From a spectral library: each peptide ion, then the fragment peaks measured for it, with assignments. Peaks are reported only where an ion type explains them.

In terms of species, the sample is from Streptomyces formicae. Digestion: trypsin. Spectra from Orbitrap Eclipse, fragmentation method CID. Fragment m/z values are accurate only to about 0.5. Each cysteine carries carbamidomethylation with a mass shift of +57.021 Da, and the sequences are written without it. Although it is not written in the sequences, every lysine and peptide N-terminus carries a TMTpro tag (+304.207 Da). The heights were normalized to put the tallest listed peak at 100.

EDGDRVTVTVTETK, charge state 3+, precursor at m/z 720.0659
[451.30, 60] y1+; [549.29, 33] b2+; [550.32, 14] b2+ M+1; [552.37, 42] y2+;
[553.35, 9] y2+ M+1; [588.77, 9] b8++; [639.30, 14] b9++; [681.38, 12] y3+;
[689.32, 18] b10++; [703.33, 72] b4-H2O+; [739.43, 9] b11++; [764.48, 13] y4-H2O+;
[782.39, 17] y4+; [804.33, 47] b12++; [805.39, 84] y12++; [862.93, 9] y13++;
[982.62, 100] y6+; [983.49, 20] y6+ M+1; [1277.69, 9] b9+; [1281.61, 41] y9+
Conf.: 99%

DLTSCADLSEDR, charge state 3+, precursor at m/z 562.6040
[290.07, 6] y2+; [403.23, 5] y7++; [419.18, 27] y3+; [476.76, 28] b6++;
[483.20, 15] y8++; [488.19, 9] y4-H2O+; [489.23, 9] y4-NH3+; [506.24, 100] y4+;
[507.22, 10] y4+ M+1; [525.26, 14] b7-H2O++; [526.72, 20] y9++; [533.42, 10] b2+;
[534.30, 40] b7++; [590.75, 51] b8++; [619.35, 21] y5+; [620.42, 5] y5+ M+1;
[703.39, 4] b4-H2O+; [734.35, 46] y6+; [735.31, 10] y6+ M+1; [787.38, 5] y7-H2O+;
[805.35, 23] y7+; [806.47, 15] y7+ M+1; [881.53, 4] b5+
Conf.: 99%

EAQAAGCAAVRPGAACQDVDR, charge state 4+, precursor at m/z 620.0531
[434.23, 5] b1+; [487.21, 16] y4-NH3+ or b2-H2O+; [504.27, 5] y4+; [505.28, 13] b2+;
[544.78, 7] y10++; [549.58, 15] y15+++; [632.37, 3] y5+; [633.28, 33] b3+;
[634.37, 6] b3+ M+1; [672.29, 46] y12++; [695.85, 12] b11++; [704.40, 24] b4+;
[705.47, 5] b4+ M+1; [707.83, 81] y13++; [743.28, 63] y14++; [775.39, 27] b5+;
[776.42, 9] b5+ M+1; [792.24, 3] y6+; [823.34, 33] y15++; [832.45, 13] b6+;
[833.48, 5] b6+ M+1; [852.36, 100] y16++; [887.35, 20] y17++; [922.86, 14] y18++;
[1088.53, 17] y10+; [1089.43, 9] y10+ M+1
Conf.: 99%

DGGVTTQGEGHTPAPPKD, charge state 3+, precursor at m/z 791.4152
[420.28, 12] b1+; [633.49, 3] b4+; [645.45, 6] y3-H2O+; [646.53, 2] y3-H2O+ M+1;
[663.38, 9] y3+; [672.29, 33] b11++; [714.34, 16] b12-NH3++ or b12-H2O++; [722.84, 100] b12++;
[747.35, 14] b17+++; [760.48, 94] y4+; [761.48, 49] y4+ M+1; [806.86, 13] b14++;
[831.66, 4] y5+; [928.60, 99] y6+; [963.48, 6] b7+; [964.46, 5] b7+ M+1;
[1020.45, 5] b8+; [1029.61, 16] y7+; [1149.59, 12] b9+; [1206.57, 12] b10+;
[1207.57, 10] b10+ M+1; [1343.58, 3] b11+; [1344.61, 3] b11+ M+1; [1444.66, 3] b12+
Conf.: 99%